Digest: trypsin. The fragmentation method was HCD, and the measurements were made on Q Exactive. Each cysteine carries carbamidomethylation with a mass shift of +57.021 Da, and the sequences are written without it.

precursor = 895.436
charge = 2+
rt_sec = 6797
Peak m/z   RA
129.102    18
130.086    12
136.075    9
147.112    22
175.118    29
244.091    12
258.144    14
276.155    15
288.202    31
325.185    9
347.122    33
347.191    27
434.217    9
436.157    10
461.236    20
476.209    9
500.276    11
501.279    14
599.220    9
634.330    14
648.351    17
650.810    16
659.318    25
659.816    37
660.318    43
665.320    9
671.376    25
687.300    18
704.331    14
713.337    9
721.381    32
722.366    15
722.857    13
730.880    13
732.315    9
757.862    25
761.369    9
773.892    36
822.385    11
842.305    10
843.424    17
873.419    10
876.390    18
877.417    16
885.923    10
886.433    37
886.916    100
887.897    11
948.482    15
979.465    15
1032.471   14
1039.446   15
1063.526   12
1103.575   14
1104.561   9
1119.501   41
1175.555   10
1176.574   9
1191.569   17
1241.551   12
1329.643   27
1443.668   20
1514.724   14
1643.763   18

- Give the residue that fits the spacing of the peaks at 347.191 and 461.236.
  Observed 114.045, residue mass 114.043, matched to asparagine (N).

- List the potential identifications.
  NEGTERPFTSPLNAEK, 0.99

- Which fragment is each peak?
  129.102 [y(1)-18], 130.086 [y(1)-17], 147.112 [y(1)], 244.091 [b(2)], 258.144 [y(2)-18], 276.155 [y(2)], 325.185 [int(PLN)], 347.191 [y(3)], 461.236 [y(4)], 665.320 [b(12)(2+)], 671.376 [y(6)], 687.300 [b(6)], 713.337 [b(13)-18(2+)], 757.862 [b(14)(2+)], 773.892 [y(14)(2+)], 822.385 [b(15)(2+)], 886.433 [prec-18(2+)], 886.916 [prec-17(2+)], 1032.471 [b(9)], 1103.575 [y(10)], 1119.501 [b(10)], 1329.643 [b(12)], 1443.668 [b(13)], 1514.724 [b(14)], 1643.763 [b(15)]

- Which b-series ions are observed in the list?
  b2, b6, b9, b10, b12, b13, b14 and b15.

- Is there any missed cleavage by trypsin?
  None were missed.

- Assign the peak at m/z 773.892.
  m/z 773.892 = y(14)(2+); the last 14 residues (GTERPFTSPLNAEK), charge 2+.